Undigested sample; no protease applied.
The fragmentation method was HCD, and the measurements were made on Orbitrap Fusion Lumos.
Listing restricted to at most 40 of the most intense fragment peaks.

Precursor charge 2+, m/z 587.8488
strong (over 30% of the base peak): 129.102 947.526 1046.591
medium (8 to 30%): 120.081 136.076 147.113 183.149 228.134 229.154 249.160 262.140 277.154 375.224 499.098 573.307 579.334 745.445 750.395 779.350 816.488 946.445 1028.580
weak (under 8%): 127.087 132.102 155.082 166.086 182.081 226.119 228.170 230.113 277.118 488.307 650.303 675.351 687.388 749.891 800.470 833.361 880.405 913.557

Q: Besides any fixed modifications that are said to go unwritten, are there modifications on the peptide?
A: No modification to report.

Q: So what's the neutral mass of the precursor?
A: Evaluating 2 × (m/z − 1.00728) gives 1173.683 Da.

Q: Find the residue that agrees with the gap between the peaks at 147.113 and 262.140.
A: The separation is 115.027, consistent with aspartate (D) at residue mass 115.027.

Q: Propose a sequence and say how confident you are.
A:
* KVMAGSLLLDK | 99%

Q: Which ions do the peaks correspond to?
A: y9 (947.53), y1-H2O (129.10), y10 (1046.59), y8 (816.49), y7 (745.45), prec-NH3++ (579.33), y2 (262.14), y1 (147.11), b10 (1028.58), y3 (375.22), b2 (228.17), b8 (800.47), y4 (488.31), b9 (913.56), b7 (687.39)

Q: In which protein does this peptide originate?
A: Cytoplasmic FMR1-interacting protein 1 (CYFIP1, Q7L576), residues 715 to 725.

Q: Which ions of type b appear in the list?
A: b2, b7, b8, b9 and b10.

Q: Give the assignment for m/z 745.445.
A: The ion y7 accounts for m/z 745.445: the last 7 residues (GSLLLDK), charge 1+.